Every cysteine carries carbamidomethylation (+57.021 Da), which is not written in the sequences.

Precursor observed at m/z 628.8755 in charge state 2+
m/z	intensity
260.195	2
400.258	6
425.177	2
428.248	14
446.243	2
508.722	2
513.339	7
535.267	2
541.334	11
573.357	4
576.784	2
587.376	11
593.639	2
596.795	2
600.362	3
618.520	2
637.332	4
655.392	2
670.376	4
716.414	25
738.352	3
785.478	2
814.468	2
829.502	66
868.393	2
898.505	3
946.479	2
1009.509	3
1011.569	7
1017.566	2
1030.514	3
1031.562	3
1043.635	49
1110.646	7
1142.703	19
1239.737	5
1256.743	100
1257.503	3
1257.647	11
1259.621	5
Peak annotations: y5 587.38, y6 716.41, y7 829.50, y8 1043.64, y9 1142.70, y10++ 600.36, b4 428.25, b5 541.33, b6 670.38, b9 1011.57, b10 1110.65, a4 400.26, a5 513.34, precursor 1256.74
Top hit: GGVK[+86.0368]LEDLIVK
Estimated confidence: highly likely
Elemental formula: C57H101N13O18 | Calculated mass: 1255.7388 Da | Precursor mass error: -1.8 ppm | Protein: Acetyl-CoA acetyltransferase, mitochondrial (Acat1, Q8QZT1) | Location: 168-178 | Protein's organism: Mus musculus | Specificity: one end was not made by the enzyme | Residues whose order the peaks leave open: D7-I9

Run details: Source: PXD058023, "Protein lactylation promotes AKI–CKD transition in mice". The sample material stems from Mus musculus. The sample: material: kidney. The peptides come from proteins digested with trypsin. Instrument of acquisition: timsTOF Pro. Multiply charged fragments may be listed at their singly charged m/z, since the data were charge-deconvoluted.